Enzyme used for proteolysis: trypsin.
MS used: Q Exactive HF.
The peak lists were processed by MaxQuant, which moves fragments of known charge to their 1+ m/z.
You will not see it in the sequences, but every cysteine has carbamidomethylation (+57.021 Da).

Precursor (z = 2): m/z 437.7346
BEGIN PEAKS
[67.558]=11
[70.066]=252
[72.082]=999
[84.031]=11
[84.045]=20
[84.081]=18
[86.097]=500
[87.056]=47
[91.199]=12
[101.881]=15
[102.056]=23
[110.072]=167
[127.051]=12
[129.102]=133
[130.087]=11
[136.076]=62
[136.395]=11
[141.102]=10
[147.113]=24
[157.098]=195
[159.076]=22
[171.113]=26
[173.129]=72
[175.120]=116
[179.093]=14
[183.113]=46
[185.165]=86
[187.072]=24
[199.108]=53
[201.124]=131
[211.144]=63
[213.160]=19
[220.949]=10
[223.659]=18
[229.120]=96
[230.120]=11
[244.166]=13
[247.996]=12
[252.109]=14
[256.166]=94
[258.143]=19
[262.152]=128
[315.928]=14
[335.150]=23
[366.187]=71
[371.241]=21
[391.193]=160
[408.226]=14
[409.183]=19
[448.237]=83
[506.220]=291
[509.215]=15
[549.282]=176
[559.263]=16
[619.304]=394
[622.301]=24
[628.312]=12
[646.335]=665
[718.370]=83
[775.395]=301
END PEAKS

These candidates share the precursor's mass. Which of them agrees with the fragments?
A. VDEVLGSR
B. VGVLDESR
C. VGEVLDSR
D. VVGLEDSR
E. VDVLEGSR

The answer is B, VGVLDESR. In terms of matched b and y ions, the counts are 3 for A, 9 for B, 5 for C, 6 for D and 3 for E.

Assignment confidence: secure, 99%
Fragment assignments: y1 = 175.120, y2 = 262.152, y3 = 391.193, y4 = 506.220, y5 = 619.304, y6 = 718.370, y7 = 775.395, b2 = 157.098, b3 = 256.166, a2 = 129.102, int(VL-CO) = 185.165, int(LD-CO) = 201.124, int(VL) = 213.160, int(LD) = 229.120, immonium V = 72.082, immonium E-H2O = 84.045, immonium L/I = 86.097, immonium E = 102.056